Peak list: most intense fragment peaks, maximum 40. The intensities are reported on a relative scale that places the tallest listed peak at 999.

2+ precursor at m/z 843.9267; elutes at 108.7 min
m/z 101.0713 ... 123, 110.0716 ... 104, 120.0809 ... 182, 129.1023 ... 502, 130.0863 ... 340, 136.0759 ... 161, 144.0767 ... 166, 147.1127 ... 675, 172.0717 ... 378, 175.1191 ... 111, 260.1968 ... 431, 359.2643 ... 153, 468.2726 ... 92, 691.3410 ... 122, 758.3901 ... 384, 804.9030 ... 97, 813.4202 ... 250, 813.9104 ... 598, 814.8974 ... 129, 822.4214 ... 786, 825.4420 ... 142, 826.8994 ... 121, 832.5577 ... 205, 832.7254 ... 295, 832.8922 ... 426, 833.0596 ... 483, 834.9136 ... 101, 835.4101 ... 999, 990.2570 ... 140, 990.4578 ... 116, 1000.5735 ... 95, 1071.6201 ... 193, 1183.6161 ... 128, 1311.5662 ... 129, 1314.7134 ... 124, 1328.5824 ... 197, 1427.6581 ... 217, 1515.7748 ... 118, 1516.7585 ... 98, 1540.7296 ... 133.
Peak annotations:
* 147.1127 = y1
* 260.1968 = y2
* 359.2643 = y3
* 1000.5735 = y8
* 1071.6201 = y9
* 1314.7134 = y11
* 1515.7748 = y13
* 758.3901 = y13^2+
* 172.0717 = b1
* 1328.5824 = b11
* 1427.6581 = b12
* 1540.7296 = b13
* 129.1023 = y1-H2O
* 130.0863 = y1-NH3
* 1183.6161 = y10-NH3
* 1311.5662 = b11-NH3
* 144.0767 = a1
* 834.9136 = precursor-H2O^2+
* 835.4101 = precursor-NH3^2+
* 101.0713 = imm. Q
Top candidate: [Carbamyl]-QSNNEANLREEVLK [firm, 99%]
PTMs: carbamylation on the N-terminus; Molecular formula: C68H115N23O27; Precursor error: +3.3 ppm; Species: Homo sapiens; Stretches of unproven order: S2-N3, N4-E5, N7-E11

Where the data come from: Biological source: Homo sapiens. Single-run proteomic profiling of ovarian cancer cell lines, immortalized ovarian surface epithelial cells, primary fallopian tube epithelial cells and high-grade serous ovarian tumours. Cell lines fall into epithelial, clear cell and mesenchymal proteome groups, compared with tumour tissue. The sample: material: cell line; strain: KURAMOCHI. The enzyme used for digestion was trypsin. For these spectra the fragmentation method was HCD.